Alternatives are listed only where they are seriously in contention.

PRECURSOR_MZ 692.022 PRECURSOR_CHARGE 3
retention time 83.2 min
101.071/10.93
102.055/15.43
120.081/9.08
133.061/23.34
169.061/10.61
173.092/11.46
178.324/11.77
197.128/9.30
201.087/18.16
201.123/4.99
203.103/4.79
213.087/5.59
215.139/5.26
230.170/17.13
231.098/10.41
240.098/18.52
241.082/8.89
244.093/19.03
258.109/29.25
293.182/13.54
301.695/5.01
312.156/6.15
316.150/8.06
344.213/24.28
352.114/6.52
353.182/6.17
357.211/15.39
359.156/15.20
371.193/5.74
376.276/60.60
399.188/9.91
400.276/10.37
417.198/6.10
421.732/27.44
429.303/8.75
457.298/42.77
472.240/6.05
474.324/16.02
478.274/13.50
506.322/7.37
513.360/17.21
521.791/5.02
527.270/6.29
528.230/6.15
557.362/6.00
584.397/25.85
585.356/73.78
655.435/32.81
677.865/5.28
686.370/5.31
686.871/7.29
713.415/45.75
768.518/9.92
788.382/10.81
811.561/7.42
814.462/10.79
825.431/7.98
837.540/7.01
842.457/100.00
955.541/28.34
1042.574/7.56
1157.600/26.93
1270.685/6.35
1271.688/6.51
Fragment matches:
  133.06 y2 +GG
  344.21 b1 +[TMT6plex]-N
  457.30 b2 +L
  585.36 b3 +Q
  713.42 b4 +Q
  842.46 b5 +E
  955.54 b6 +I
  1042.57 b7 +S
  1157.60 b8 +D
  1270.69 b9 +L
  244.09 y3-H2O
  825.43 b5-NH3
  429.30 a2
  557.36 a3
  814.46 a5
  173.09 AE-CO internal
  197.13 LT-H2O internal
  201.09 AE internal
  201.12 IS internal
  203.10 TE-CO internal
  213.09 TE-H2O internal
  215.14 LT internal
  231.10 TE internal
  240.10 QE-H2O internal
  258.11 QE internal
  316.15 ISD internal
  353.18 QEI-H2O internal
  359.16 TEQ internal
  371.19 QEI internal
  417.20 SDLT internal
  472.24 LTEQ internal
  101.07 immonium Q
  102.06 immonium E
  230.17 cleaved tag
  1271.69 b9 isotope
Top candidate: [TMT6plex]-NLQQEISDLTEQIAEGG
How sure: secure, 99%
Lower-ranked matches: none found
Mods: a TMT 6/10/11-plex tag on the N-terminus | Molecular formula: C84[13C]4H145N22[15N]O34 | Cleavages seen: 10 of 16 | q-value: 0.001 | Precursor neutral mass: 2073.044 Da | Cleavage: one end was not made by the enzyme | Residues the ladder does not order: T10-E15

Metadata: Sample organism: Mus musculus. The sample: strain: C57BL/6J; material: quadriceps muscle; extract: TiO2 phosphopeptide enrichment (acetyl-lysine flow-through); sex: male; mixed groups: young, aged, aged + Corylin, pooled reference. The peptides come from proteins digested with trypsin. Recorded on Orbitrap Fusion Lumos.